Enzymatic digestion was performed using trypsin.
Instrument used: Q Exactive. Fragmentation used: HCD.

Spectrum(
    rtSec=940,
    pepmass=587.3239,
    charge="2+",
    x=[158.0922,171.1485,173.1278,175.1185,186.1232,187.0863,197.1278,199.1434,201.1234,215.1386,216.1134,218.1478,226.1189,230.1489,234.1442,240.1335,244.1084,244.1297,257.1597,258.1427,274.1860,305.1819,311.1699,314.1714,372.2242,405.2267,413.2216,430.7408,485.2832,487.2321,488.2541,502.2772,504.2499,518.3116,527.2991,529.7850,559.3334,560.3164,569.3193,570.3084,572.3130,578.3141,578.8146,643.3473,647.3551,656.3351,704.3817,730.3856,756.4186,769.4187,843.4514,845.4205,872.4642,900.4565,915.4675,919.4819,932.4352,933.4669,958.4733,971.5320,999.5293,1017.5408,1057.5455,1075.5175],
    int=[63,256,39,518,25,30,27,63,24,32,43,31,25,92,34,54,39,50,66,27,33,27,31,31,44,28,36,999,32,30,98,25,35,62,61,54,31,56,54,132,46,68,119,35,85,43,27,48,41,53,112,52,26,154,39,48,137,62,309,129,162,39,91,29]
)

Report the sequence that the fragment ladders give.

Taking the precursor at m/z 587.3239 with its charge of 2+, we get a neutral mass of 1172.633 Da.

For the y series, read from the C-terminus and start from water plus a proton (19.018):
y1 175.1185: +156.1007 = R
y2 274.1860: +99.0675 = V
y3 405.2267: +131.0407 = M
y4 518.3116: +113.0849 = L/I
y5 647.3551: +129.0435 = E
The whole peptide (MH+) lies 526.29 above the last y ion, matching a stretch that the mass alone does not identify

b ladder (N-terminus first), start = proton (1.007):
b2 199.1434: +198.1361 = a gap consistent with V + V
b3 314.1714: +115.0280 = D
b(n) 656.3351: +342.1637 = a gap, perhaps R + W
b(n) 769.4187: +113.0836 = L/I
b(n) 900.4565: +131.0378 = M
b(n) 999.5293: +99.0728 = V
Delta mass, final b ion to full peptide (MH+ minus water): 156.10 = R

Joining the ladders at b 314.1714 and y 647.3551: 213.12 = a gap, perhaps G + R, or N + V

From these steps alone: [198.1361 Da]D[213.12 Da]ELMVR. I and L are not distinguished.

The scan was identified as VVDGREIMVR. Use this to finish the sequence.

198.1361 Da is VV, whose residues add up to 198.137.
213.12 Da is GR, whose residues add up to 213.123.
Total: 1172.634 Da calculated, 1172.633 Da from the precursor.

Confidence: high, 99%
Peak labels: y1-NH3 (158.0922) | a2 (171.1485) | y1 (175.1185) | b2 (199.1434) | y2-NH3 (257.1597) | y2 (274.1860) | b3 (314.1714) | y3 (405.2267) | y7^2 (430.7408) | y8^2 (488.2541) | y4 (518.3116) | precursor-H2O^2 (578.3141) | precursor-NH3^2 (578.8146) | y5 (647.3551) | b6 (656.3351) | b7 (769.4187) | y7-NH3 (843.4514) | a8 (872.4642) | b8 (900.4565) | y8-NH3 (958.4733) | a9 (971.5320) | b9 (999.5293) | y9-NH3 (1057.5455)